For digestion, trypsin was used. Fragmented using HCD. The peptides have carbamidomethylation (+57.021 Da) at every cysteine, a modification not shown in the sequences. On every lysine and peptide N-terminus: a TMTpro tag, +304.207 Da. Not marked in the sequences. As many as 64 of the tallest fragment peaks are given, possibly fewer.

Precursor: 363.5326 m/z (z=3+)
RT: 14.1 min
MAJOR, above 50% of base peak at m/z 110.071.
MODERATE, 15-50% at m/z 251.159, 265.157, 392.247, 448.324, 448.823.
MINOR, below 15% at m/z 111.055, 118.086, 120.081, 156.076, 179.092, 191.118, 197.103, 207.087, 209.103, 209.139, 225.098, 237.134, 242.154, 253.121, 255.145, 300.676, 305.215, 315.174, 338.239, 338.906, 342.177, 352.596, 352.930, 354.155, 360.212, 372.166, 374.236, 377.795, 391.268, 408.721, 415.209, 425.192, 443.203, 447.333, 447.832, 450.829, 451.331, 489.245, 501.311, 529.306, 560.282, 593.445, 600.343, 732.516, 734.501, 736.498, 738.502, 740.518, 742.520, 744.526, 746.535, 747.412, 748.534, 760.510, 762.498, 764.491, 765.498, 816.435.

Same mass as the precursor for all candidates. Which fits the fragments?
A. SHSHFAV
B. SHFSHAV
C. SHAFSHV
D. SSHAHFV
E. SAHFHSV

SHAFSHV, option C. How many b and y ions match? 5 for A, 5 for B, 11 for C, 3 for D and 7 for E.

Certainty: very high
Annotated peaks: y1 (118.086); y2 (255.145); y3 (342.177); y4 (489.245); y5 (560.282); b1 (392.247); b2 (529.306); b2++ (265.157); b3 (600.343); b3++ (300.676); b4 (747.412); y2-H2O (237.134); b5-H2O (816.435); b5-H2O++ (408.721); a2 (501.311); internal-SH-CO (197.103); internal-SH-H2O (207.087); internal-HA (209.103); internal-SH (225.098); internal-FSH-H2O (354.155); internal-FSH (372.166); internal-HAFS (443.203); imm H (110.071); imm F (120.081); whole tag (305.215)